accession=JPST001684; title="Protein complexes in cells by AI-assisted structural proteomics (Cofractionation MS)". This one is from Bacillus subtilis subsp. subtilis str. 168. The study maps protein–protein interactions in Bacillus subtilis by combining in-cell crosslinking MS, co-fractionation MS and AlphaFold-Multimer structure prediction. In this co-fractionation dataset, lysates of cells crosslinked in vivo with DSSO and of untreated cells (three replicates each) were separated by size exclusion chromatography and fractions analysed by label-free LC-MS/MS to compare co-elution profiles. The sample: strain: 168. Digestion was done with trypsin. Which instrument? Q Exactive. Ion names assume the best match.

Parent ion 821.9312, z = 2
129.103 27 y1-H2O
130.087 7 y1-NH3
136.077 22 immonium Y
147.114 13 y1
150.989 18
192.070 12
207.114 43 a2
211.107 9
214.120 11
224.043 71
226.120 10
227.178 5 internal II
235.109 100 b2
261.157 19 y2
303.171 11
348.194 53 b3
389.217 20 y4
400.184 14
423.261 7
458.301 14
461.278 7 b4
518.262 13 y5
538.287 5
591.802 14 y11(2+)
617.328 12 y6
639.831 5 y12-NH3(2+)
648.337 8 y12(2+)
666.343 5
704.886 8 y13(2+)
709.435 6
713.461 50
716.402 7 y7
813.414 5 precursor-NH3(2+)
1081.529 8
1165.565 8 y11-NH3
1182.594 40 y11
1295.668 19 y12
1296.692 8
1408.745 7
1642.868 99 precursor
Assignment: AYIITNNHVVEGANK, 0.99
Chemical formula: C72H115N21O23
Monoisotopic mass: 1641.8475 Da
Mass error: +0.2 ppm
Share of listed intensity explained: 68%
Bonds covered: 9 of 14
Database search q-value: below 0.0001
Source protein: Serine protease Do-like HtrB (htrB, Q9R9I1)
Protein positions: 180-194
Protein's organism: Bacillus subtilis
Measured neutral mass: 1641.848 Da
Stretches of unproven order: A1-Y2, T5-H8, G12-A13